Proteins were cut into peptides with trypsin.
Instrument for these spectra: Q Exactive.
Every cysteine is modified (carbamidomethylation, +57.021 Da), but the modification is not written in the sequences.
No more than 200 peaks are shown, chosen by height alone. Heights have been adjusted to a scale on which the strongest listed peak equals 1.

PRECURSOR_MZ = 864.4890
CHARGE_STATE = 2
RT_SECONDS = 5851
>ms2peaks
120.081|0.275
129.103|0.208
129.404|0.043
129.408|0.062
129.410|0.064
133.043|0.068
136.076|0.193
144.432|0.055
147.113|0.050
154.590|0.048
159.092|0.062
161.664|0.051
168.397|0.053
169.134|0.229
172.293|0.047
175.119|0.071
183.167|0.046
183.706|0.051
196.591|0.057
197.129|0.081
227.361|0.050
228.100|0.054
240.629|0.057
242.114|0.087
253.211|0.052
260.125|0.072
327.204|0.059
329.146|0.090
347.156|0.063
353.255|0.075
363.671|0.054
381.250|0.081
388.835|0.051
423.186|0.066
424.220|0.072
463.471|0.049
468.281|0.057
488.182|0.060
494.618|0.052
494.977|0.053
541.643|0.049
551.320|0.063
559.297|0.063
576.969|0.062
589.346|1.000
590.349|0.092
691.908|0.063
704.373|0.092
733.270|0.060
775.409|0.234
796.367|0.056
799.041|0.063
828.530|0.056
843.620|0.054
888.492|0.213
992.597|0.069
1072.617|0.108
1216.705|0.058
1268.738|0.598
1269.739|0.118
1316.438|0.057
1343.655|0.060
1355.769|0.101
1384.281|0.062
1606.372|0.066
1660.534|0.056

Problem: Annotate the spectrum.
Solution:
ion	m/z
y1 +R	175.119
y5	589.346
y6 +D	704.373
y7 +A	775.409
y8 +L	888.492
y10 +AL	1072.617
y12 +PV	1268.738
y13 +S	1355.769
b3 +TGT	260.125
b3-H2O	242.114
PV-CO internal	169.134
PV internal	197.129
PVAL internal	381.250
imm F	120.081
y5 isotope	590.349
y12 isotope	1269.739

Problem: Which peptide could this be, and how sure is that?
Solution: TGTLSPVALLADPAFVR (confidence 99%)